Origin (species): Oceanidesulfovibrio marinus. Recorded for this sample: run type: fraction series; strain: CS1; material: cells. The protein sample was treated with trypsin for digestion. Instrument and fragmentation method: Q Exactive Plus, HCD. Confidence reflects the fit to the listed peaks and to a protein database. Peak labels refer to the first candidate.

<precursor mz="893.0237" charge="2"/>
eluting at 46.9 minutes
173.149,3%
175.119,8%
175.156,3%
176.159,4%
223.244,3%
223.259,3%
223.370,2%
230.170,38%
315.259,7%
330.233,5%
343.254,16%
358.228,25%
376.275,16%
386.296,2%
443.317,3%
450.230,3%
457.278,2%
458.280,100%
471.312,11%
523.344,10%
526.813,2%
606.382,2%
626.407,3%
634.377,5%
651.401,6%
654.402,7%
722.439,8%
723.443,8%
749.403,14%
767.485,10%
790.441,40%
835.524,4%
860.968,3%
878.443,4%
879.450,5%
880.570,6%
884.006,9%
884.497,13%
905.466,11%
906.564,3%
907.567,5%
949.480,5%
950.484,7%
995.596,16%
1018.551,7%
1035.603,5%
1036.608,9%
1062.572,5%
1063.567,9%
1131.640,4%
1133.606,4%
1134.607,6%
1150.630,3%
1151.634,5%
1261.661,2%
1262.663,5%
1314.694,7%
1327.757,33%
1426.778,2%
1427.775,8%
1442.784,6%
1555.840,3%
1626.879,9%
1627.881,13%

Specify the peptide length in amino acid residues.
Number of residues: 15.

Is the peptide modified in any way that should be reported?
The answer is yes: a TMT 6/10/11-plex tag on the N-terminus and deamidation on N7.

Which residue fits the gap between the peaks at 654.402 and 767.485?
A difference of 113.083 is observed; it matches leucine or isoleucine (L/I), residue mass 113.084.

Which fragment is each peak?
y1 175.119
y4 450.230
y8 790.441
y9 905.466
y10 1018.551
y11 1131.640
y13 1327.757
y14 1442.784
b1 343.254
b2 458.280
b4 654.402
b5 767.485
b6 880.570
b7 995.596
a1 315.259
a4 626.407
parent-H2O^2 884.006
parent-NH3^2 884.497
tag ion 230.170

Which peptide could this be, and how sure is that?
[TMT6plex]-LDPVIIN[Deamidated]GAIVSSTR
How sure: confident, 99%
Other candidates: none

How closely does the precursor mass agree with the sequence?
A theoretical m/z of 893.0196 puts the error at +4.6 ppm.

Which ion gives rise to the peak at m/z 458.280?
The ion b2 accounts for m/z 458.280: the first 2 residues (LD), charge 1+.

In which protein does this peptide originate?
Riboflavin biosynthesis protein (DQK91_03185, A0A6M4XED9), residues 154 to 168.